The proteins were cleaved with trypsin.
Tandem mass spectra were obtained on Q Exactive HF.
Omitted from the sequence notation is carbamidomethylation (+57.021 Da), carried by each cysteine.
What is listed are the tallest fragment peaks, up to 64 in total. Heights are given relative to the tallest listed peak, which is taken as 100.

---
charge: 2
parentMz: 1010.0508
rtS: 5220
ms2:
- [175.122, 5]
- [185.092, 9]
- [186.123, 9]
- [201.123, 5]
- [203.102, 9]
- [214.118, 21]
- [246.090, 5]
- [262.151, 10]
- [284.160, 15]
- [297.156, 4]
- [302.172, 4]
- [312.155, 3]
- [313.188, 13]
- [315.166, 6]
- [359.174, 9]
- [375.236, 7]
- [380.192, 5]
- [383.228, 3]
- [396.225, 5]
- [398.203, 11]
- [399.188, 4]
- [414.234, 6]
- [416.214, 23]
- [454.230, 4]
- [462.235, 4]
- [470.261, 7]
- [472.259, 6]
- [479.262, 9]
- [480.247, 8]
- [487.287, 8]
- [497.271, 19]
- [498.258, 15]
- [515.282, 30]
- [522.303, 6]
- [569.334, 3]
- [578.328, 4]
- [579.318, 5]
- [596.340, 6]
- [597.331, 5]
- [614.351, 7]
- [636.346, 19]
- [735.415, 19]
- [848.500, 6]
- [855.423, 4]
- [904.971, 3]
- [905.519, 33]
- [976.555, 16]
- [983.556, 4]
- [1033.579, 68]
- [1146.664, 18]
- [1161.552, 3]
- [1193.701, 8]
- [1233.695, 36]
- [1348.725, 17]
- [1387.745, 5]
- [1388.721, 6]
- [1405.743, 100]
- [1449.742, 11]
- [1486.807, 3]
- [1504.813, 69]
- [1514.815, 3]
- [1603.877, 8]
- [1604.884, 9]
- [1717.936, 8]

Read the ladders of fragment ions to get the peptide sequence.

Since the precursor at m/z 1010.0508 has charge 2+, its neutral mass is 2018.087 Da.

y series, C-terminal residue first, counted from water plus a proton (19.018):
y1 175.122: +156.104 = R
y2 262.151: +87.029 = S
y3 375.236: +113.085 = L/I
y4 522.303: +147.067 = F
y5 636.346: +114.043 = N
y6 735.415: +99.069 = V
y7 848.500: +113.085 = L/I
y8 905.519: +57.019 = G
y9 976.555: +71.036 = A
y10 1033.579: +57.024 = G
y11 1146.664: +113.085 = L/I
y12 1233.695: +87.031 = S
y13 1348.725: +115.030 = D
y14 1405.743: +57.018 = G
y15 1504.813: +99.070 = V
y16 1603.877: +99.064 = V
y17 1717.936: +114.059 = N
End of the y ladder to MH+: 301.16 = residues not identified by this step

b series read N-terminus first; origin at a proton (1.007):
b2 203.102: +202.095 = a gap that may be A + M, or T + T (this step gives no order)
b3 302.172: +99.070 = V
b4 416.214: +114.042 = N
b5 515.282: +99.068 = V
b6 614.351: +99.069 = V

What the steps support is {202.095}VNVVGDSLGAGLVNFLSR; they leave the rest open. L is written for L/I.

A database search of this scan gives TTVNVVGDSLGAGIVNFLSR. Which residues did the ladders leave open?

TT weighs 202.095, for the gap of 202.095.
Peptide mass: 2018.080 Da (calculated).

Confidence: firm
Peak assignments: y1 (175.122), b2-H2O (185.092), int(VN-CO) (186.123), int(TV) (201.123), b2 (203.102), int(VN) (214.118), y2 (262.151), b3-H2O (284.160), int(TVN-H2O) (297.156), b3 (302.172), int(VNV) (313.188), int(TVN) (315.166), y3 (375.236), b4-H2O (398.203), b4-NH3 (399.188), int(TVNV) (414.234), b4 (416.214), int(NFLS) (462.235), a5 (487.287), b5-H2O (497.271), b5-NH3 (498.258), b5 (515.282), y4 (522.303), b6-H2O (596.340), b6 (614.351), y5 (636.346), y6 (735.415), y7 (848.500), b9-H2O (855.423), y8 (905.519), y9 (976.555), y10 (1033.579), y11 (1146.664), y12 (1233.695), y13 (1348.725), y14-H2O (1387.745), y14-NH3 (1388.721), y14 (1405.743), y15-H2O (1486.807), y15 (1504.813), y16 (1603.877), y16 13C (1604.884), y17 (1717.936)